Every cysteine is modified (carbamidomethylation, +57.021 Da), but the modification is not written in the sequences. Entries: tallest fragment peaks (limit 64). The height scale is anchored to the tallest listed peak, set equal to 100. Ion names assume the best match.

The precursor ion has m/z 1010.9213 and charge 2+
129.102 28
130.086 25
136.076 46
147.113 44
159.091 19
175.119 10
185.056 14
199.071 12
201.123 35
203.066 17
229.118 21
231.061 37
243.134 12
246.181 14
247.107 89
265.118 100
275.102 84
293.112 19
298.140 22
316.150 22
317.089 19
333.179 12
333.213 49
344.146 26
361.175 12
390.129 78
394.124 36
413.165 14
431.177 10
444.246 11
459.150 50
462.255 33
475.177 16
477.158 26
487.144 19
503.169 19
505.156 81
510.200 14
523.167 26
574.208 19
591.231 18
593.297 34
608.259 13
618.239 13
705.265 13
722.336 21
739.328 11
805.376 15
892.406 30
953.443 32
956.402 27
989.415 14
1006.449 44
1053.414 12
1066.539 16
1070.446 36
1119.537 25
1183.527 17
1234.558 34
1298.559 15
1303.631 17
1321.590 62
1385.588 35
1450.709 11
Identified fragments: y1 +K at 147.113, y2 +V at 246.181, y3 +S at 333.213, y4 +E at 462.255, y5 +M at 593.297, y6 +E at 722.336, y8 +SM(ox) at 956.402, y9 +N at 1070.446, y10 +L at 1183.527, y11 +D at 1298.559, y12 +S at 1385.588, b2 +EY at 293.112, b4 +DD at 523.167, y1-H2O at 129.102, y1-NH3 at 130.086, y4-H2O at 444.246, y7-CH4SO at 805.376, y8-CH4SO at 892.406, y9-CH4SO at 1006.449, y9-NH3 at 1053.414, y10-CH4SO at 1119.537, y11-CH4SO at 1234.558, y12-CH4SO at 1321.590, b2-H2O at 275.102, b3-H2O at 390.129, b4-H2O at 505.156, b5-H2O at 618.239, b6-H2O at 705.265, a2 at 265.118, internal SD-H2O at 185.056, internal LS at 201.123, internal SD at 203.066, internal DL at 229.118, internal DD at 231.061, internal DLS-H2O at 298.140, internal DLS at 316.150, internal DDL at 344.146, internal YDD at 394.124, internal DDLS at 431.177, immonium Y at 136.076
Peptide candidates: {"EYDDLSDLNSM(ox)EMESVK": 0.99}
Mods: oxidation on M11
Formula: C82H129N19O36S2
Calculated monoisotopic mass: 2019.8289 Da
Precursor error: -0.4 ppm
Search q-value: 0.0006
Order not fixed by the main ion series: E1-Y2, S10-M11

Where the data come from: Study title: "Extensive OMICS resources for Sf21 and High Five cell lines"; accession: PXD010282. Organisms in this study: Spodoptera frugiperda and Trichoplusia ni. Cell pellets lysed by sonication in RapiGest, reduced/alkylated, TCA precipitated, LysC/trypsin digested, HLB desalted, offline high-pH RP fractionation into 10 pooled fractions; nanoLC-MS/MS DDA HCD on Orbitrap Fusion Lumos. The protease here was trypsin. These are deconvoluted peaks, so an ion of higher charge, the precursor included, can appear at its 1+ m/z.